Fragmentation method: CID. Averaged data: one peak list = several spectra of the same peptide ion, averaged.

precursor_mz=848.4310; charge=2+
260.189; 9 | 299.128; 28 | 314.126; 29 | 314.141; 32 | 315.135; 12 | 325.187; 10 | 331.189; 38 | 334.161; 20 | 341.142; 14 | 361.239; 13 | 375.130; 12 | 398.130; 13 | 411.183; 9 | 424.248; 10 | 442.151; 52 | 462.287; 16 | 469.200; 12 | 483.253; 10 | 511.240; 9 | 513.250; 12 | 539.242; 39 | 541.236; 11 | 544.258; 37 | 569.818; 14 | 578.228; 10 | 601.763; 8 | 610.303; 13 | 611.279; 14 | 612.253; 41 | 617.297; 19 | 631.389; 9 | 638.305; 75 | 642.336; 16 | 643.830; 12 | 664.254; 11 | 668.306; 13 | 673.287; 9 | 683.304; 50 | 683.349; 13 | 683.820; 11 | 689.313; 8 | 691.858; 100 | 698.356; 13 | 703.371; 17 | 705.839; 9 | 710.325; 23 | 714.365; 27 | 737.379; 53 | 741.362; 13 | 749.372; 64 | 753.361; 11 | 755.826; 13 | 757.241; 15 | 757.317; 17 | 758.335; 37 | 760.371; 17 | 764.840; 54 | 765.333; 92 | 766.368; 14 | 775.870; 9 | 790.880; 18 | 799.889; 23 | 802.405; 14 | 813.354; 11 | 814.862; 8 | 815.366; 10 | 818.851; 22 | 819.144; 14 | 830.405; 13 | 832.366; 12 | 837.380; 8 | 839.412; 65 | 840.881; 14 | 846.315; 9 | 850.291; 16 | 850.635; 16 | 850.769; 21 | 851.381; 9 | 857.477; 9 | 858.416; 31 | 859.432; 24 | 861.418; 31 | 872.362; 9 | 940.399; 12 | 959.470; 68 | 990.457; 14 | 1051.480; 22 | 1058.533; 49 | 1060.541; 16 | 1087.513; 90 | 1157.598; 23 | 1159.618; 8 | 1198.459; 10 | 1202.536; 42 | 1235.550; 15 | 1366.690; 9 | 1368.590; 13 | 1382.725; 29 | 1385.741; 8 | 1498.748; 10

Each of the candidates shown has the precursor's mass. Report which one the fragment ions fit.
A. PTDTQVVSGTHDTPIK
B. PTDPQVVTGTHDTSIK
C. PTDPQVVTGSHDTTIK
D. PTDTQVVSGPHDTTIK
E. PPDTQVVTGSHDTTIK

The answer is C.

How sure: very strong
Fragment matches: {"y2": 260.189, "y3": 361.239, "y4": 462.287, "y6": 714.365, "y8": 858.416, "y9": 959.470, "y10": 1058.533, "y11": 1157.598, "y13": 1382.725, "y13^2": 691.858, "y14^2": 749.372, "y15^2": 799.889, "b3": 314.126, "b4": 411.183, "b5": 539.242, "b6": 638.305, "b7": 737.379, "b13^2": 668.306, "y13-NH3^2": 683.349, "y15-H2O^2": 790.880, "b14-NH3^2": 710.325, "b15-H2O^2": 766.368, "a5": 511.240, "a6": 610.303, "precursor-H2O^2": 839.412, "int. PQV": 325.187, "int. DPQ": 341.142, "int. PQVV": 424.248, "b3 iso1": 315.135, "y8 iso1": 859.432}